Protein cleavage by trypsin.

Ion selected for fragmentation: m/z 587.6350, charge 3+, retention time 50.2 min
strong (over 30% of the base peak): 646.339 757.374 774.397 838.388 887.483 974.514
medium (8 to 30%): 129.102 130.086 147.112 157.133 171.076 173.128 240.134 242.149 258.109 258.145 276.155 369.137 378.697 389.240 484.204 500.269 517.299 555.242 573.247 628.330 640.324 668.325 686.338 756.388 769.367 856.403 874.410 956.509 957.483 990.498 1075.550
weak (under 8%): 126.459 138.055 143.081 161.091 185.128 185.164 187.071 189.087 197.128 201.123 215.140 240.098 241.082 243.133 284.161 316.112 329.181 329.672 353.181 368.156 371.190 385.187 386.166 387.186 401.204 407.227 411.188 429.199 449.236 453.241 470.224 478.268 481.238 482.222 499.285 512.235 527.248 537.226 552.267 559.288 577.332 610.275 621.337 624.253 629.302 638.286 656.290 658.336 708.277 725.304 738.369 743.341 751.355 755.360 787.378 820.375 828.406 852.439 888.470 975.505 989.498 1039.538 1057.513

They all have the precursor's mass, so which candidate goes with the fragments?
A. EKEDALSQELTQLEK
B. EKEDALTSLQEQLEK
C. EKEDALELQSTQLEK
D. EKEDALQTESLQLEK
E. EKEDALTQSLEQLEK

The answer is B, EKEDALTSLQEQLEK.

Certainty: confident
Fragment annotation:
m/z 129.102: y1-H2O
m/z 130.086: y1-NH3
m/z 147.112: y1
m/z 157.133: int. AL-CO
m/z 161.091: int. TS-CO
m/z 171.076: int. TS-H2O
m/z 173.128: int. SL-CO
m/z 185.128: int. AL
m/z 187.071: int. DA
m/z 189.087: int. TS
m/z 197.128: int. LT-H2O
m/z 201.123: int. SL
m/z 215.140: int. LT
m/z 240.098: int. QE-H2O
m/z 240.134: b2-H2O
m/z 242.149: int. LQ
m/z 243.133: int. LE
m/z 258.109: int. QE
m/z 258.145: b2
m/z 276.155: y2
m/z 316.112: int. EDA
m/z 329.181: int. SLQ
m/z 353.181: int. LQE-H2O
m/z 368.156: int. QEQ-H2O
m/z 371.190: int. LQE
m/z 378.697: y6-H2O(2+)
m/z 385.187: b7-H2O(2+)
m/z 386.166: int. QEQ
m/z 387.186: b3
m/z 389.240: y3
m/z 401.204: int. DALT
m/z 429.199: b8-NH3(2+)
m/z 484.204: b4-H2O
m/z 499.285: y4-H2O
m/z 500.269: y4-NH3
m/z 517.299: y4
m/z 555.242: b5-H2O
m/z 573.247: b5
m/z 621.337: y11-H2O(2+)
m/z 628.330: y5-H2O
m/z 629.302: y5-NH3
m/z 646.339: y5
m/z 658.336: a6
m/z 668.325: b6-H2O
m/z 686.338: b6
m/z 756.388: y6-H2O
m/z 757.374: y6-NH3
m/z 769.367: b7-H2O
m/z 774.397: y6
m/z 787.378: b7
m/z 856.403: b8-H2O
m/z 874.410: b8
m/z 887.483: y7
m/z 956.509: y8-H2O
m/z 957.483: y8-NH3
m/z 974.514: y8
m/z 1075.550: y9